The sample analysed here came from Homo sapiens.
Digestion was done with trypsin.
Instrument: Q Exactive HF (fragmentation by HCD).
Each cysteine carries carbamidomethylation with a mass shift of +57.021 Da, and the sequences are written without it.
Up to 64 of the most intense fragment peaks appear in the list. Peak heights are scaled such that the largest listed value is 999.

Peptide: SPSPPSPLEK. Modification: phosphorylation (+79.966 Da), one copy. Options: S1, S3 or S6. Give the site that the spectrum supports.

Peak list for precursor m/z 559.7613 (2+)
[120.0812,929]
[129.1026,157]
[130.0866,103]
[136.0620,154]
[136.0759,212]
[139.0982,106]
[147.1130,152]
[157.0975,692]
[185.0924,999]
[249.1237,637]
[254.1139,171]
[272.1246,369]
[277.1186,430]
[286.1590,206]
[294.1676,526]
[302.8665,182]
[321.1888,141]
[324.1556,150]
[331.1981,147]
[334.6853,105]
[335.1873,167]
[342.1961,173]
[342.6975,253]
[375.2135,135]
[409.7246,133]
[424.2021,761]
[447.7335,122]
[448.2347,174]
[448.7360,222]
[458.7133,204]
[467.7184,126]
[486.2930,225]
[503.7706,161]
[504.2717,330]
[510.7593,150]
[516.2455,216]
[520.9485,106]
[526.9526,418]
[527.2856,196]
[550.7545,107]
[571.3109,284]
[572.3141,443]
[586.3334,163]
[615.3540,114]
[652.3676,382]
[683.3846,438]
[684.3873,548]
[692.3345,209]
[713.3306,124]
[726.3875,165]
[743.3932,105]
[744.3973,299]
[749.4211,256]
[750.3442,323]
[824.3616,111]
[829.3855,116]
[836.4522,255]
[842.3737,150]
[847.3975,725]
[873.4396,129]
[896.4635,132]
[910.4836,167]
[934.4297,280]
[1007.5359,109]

The location is S6: SPSPPS(ph)PLEK. There is a fit between b(3) at 272.1246, y(7)++ at 424.2021 and y(7) at 847.3975 and S6, and none between b(3) at 272.1246, y(7)++ at 424.2021 and y(7) at 847.3975 and S3. b(2) at 185.0924, y(7)++ at 424.2021 and y(7) at 847.3975 will fit S6 but will not fit S1.

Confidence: secure, 99%
Peaks accounted for: {"y(1)": 147.1130, "y(4)": 486.2930, "y(6)": 750.3442, "y(7)": 847.3975, "y(7)++": 424.2021, "y(8)": 934.4297, "y(8)++": 467.7184, "y(9)++": 516.2455, "b(2)": 185.0924, "b(3)": 272.1246, "y(1)-H2O": 129.1026, "y(1)-NH3": 130.0866, "y(6)-H3PO4": 652.3676, "y(7)-H3PO4": 749.4211, "y(7)-H2O": 829.3855, "y(7)-H3PO4++": 375.2135, "y(8)-H3PO4": 836.4522, "y(8)-H2O++": 458.7133, "b(3)-H2O": 254.1139, "a(2)": 157.0975, "p-H2O++": 550.7545}